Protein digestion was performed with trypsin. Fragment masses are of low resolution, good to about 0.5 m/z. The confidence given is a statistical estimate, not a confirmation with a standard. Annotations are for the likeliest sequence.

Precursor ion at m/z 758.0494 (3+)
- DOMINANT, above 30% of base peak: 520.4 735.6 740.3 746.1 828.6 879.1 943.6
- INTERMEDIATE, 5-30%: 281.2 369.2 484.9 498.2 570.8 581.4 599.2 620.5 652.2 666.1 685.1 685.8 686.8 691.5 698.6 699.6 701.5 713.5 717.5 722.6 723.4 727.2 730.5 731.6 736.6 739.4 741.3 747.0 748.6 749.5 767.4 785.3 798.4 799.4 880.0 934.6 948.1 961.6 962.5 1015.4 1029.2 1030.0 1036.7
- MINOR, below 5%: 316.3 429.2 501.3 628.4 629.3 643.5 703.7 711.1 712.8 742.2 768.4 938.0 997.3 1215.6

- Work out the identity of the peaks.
  b3-18 369.2, y8(2+) or y13-18(3+) 484.9, b4-18 498.2, y9(2+) 520.4, y10(2+) 570.8, b5-18 599.2, y11(2+) 620.5, y12(2+) 685.1, y17(3+) 691.5, b12(2+) 701.5, y13(2+) 735.6, b6-18 785.3, y14(2+) 828.6, y15(2+) 879.1, y16(2+) 943.6, b8-18 1015.4, y17(2+) 1036.7, b10-18 1215.6

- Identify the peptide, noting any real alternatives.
  EAWETWTEVTAPQRGEILR
Posterior probability: 99%

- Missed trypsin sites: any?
  The chain stayed uncut after R14, which makes 1.

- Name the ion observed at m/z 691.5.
  The ion observed at m/z 691.5 is y17(3+). It represents the last 17 residues (WETWTEVTAPQRGEILR), charge 3+.

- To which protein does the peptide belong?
  aldehyde dehydrogenase (NAD(+)) (CGI_10015523, K1RNB6), residues 69 to 87.

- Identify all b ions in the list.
  b12.